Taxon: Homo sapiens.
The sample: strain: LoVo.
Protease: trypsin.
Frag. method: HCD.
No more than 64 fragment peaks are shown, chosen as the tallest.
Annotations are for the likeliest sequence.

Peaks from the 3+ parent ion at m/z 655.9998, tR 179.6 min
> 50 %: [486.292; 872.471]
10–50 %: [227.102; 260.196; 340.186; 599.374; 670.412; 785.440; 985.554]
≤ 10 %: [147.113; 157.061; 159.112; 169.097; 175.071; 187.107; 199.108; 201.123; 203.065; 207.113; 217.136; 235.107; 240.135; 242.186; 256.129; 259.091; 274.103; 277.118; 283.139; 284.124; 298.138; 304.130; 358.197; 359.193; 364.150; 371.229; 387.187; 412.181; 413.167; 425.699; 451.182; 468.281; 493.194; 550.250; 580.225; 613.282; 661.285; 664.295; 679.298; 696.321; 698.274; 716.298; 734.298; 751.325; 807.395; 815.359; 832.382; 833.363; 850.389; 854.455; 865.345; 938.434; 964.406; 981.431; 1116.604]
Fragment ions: 486.29 (y4+), 872.47 (y8+), 260.20 (y2+), 227.10 (internal PE), 785.44 (y7+), 340.19 (internal IPE), 670.41 (y6+), 985.55 (y9+), 599.37 (y5+), 274.10 (internal SDA), 187.11 (b2+), 833.36 (b7-NH3+), 850.39 (b7+), 256.13 (b3-H2O+), 387.19 (internal ISDA), 159.11 (a2+), 1116.60 (y10+), 199.11 (internal PE-CO), 964.41 (b8-NH3+), 203.07 (internal SD), 207.11 (internal SF-CO), 981.43 (b8+), 468.28 (y4-H2O+), 679.30 (b6+), 147.11 (y1+), 277.12 (internal FE), 550.25 (b5+), 425.70 (b7++), 832.38 (b7-H2O+), 242.19 (y2-H2O+), 661.29 (b6-H2O+), 157.06 (internal SS-H2O), 451.18 (internal SSFE), 235.11 (internal SF), 175.07 (internal SS), 371.23 (y3-H2O+), 854.46 (y8-H2O+), 364.15 (internal SFE), 259.09 (internal EE), 493.19 (internal SFEE), 201.12 (internal IS), 169.10 (b2-H2O+)
Ranked matches:
1. VSSFEEK[+43.0058]MISDAIPELK (99%)
Formula: C86H140N20O30S | Calculated mass: 1964.9765 Da | Mass error: +0.5 ppm | Protein: Malate dehydrogenase, mitochondrial (MDH2, P40926) | Position in protein: 308-324 | Taxon: Homo sapiens | Order not fixed by the main ion series: V1-S2, S3-E5, P14-E15